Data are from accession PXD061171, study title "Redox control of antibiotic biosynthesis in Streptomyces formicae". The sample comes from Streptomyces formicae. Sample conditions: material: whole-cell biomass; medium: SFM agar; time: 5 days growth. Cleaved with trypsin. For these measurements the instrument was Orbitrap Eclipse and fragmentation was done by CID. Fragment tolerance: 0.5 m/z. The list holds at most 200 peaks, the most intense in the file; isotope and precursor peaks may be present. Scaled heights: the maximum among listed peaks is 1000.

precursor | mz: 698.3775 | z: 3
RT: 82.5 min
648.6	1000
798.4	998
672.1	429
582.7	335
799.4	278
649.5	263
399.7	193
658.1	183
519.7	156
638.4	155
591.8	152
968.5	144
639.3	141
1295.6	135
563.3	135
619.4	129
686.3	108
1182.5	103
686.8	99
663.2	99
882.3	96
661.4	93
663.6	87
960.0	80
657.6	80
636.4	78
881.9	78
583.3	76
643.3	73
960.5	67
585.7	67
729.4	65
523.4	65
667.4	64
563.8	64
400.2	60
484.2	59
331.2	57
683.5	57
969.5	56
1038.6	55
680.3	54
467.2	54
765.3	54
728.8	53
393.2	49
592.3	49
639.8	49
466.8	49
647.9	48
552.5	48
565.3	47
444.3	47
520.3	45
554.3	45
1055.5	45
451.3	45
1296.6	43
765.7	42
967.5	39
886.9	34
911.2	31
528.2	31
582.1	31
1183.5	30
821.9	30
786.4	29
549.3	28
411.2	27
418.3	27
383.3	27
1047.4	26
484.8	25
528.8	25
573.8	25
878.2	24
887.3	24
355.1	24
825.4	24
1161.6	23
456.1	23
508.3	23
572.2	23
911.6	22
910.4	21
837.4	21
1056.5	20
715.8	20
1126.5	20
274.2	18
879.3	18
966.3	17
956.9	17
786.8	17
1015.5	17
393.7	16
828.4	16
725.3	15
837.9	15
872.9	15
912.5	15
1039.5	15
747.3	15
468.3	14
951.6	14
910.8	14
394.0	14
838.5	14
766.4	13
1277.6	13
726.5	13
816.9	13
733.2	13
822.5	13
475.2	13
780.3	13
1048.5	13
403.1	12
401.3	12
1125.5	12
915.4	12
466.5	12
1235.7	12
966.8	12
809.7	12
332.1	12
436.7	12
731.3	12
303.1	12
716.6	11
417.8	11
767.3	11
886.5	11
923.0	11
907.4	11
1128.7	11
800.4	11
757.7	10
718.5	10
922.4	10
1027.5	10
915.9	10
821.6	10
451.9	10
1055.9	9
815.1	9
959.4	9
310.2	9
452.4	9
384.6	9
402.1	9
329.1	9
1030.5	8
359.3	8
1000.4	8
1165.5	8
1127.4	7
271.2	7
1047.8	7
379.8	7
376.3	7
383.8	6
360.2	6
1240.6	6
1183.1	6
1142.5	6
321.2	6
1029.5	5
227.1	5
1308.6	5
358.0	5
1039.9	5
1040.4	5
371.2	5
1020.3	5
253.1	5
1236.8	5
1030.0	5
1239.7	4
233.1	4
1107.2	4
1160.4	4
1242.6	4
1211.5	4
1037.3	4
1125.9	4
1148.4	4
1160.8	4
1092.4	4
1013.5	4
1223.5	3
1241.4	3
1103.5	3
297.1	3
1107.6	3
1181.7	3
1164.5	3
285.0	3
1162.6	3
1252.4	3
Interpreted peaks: y(3) at 331.2, y(4) at 444.3, y(5) at 572.2, y(7) at 798.4, y(7)^2 at 399.7, y(8) at 911.6, y(9) at 968.5, y(10) at 1055.5, y(10)^2 at 528.2, y(14)^2 at 729.4, b(1) at 418.3, b(2) at 565.3, b(3) at 636.4, b(6) at 967.5, b(8)^2 at 563.3, b(9) at 1182.5, b(9)^2 at 591.8, b(10) at 1295.6, b(10)^2 at 648.6, b(14)^2 at 882.3, b(16)^2 at 960.0, b(9)-H2O^2 at 582.7, y(7) iso1 at 799.4, y(8) iso1 at 912.5, y(9) iso1 at 969.5, b(10) iso1 at 1296.6
Suggested sequence: (tmtpro)-LFAESDASGLPEQIGVR - confident
Calculated monoisotopic mass: 2092.1125 Da | Intensity explained: 45% | Backbone bonds with an ion: 12 of 16 | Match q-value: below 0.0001 | Source protein: Polyketide cyclase (KY5_6658, A0A291QJJ2) | Location: 21-37 | Taxon: Streptomyces formicae